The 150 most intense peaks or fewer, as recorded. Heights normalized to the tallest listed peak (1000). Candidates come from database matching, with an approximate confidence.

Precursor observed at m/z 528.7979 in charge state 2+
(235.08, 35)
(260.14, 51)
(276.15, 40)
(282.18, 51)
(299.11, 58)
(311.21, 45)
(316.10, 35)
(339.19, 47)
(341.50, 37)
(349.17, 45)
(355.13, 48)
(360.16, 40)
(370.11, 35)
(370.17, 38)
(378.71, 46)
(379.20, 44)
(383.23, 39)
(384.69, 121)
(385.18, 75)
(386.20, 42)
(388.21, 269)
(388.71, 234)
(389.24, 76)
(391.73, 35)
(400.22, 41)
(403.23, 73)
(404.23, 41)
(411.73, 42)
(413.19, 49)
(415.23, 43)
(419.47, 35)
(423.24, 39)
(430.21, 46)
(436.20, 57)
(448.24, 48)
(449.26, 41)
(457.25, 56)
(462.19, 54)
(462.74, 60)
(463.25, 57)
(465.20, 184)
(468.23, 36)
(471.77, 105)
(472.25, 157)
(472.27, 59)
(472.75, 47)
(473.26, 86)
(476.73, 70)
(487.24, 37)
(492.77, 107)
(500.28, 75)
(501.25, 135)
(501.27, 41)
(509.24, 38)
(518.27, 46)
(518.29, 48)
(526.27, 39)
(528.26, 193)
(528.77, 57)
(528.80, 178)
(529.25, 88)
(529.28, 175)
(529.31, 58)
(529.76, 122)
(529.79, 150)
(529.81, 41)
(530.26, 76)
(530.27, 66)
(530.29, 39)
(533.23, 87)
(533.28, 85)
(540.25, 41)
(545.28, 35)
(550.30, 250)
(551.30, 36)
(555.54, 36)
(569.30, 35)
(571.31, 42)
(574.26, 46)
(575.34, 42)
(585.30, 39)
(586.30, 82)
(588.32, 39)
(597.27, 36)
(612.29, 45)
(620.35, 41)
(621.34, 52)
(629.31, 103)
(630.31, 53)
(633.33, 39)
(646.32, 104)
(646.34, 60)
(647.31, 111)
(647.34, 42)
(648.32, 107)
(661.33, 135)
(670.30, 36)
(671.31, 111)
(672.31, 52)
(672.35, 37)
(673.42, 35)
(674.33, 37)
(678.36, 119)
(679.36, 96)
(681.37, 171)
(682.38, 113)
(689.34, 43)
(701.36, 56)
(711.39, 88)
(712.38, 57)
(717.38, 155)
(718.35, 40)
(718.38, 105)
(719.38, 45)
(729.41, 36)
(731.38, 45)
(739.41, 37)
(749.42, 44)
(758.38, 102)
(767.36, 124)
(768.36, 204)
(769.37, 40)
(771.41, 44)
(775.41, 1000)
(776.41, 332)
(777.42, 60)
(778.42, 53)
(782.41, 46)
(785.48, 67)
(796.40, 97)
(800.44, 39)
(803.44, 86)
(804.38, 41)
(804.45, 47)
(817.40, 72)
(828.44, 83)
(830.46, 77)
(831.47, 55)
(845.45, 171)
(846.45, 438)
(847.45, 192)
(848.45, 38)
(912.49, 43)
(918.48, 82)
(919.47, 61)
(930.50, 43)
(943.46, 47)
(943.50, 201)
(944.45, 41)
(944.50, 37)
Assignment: LPAPQFGAQK
Reliability: 99%
PTMs: none; Monoisotopic mass: 1055.5764 Da; Explained intensity: 38%; Bonds covered: 8 of 9; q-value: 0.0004; Protein: BCAS3 microtubule associated cell migration factor (BCAS3, Q9H6U6); Position in protein: 129-138; Peptide ends: one end was not made by the enzyme
Peaks accounted for:
b3 282.18
y4-17 386.20
y7^2+ 388.21
y7^2+ isotope 388.71
y4 403.23
y4 isotope 404.23
int(PQFG) 430.21
y9^2+ 472.25
y9^2+ isotope 472.75
int(PQFGA) 501.25
precursor^2+ 528.80
y5 550.30
y5 isotope 551.30
int(PQFGAQ) 629.31
int(PQFGAQ) isotope 630.31
y6-17 661.33
y6 678.36
y6 isotope 679.36
b7 711.39
y7-17 758.38
y7 775.41
y7 isotope 776.41
y7 2nd isotope 777.42
y7 3rd isotope 778.42
b8 782.41
y8 846.45
y8 isotope 847.45
y8 2nd isotope 848.45
y9 943.50
y9 isotope 944.50

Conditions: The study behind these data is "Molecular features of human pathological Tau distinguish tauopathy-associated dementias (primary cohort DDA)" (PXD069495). The sample was sourced from Homo sapiens. Sample conditions: material: cerebral cortex; clinical group: chronic traumatic encephalopathy; extract: sarkosyl-insoluble fraction. Cleavage enzyme: trypsin. MS used: timsTOF Pro.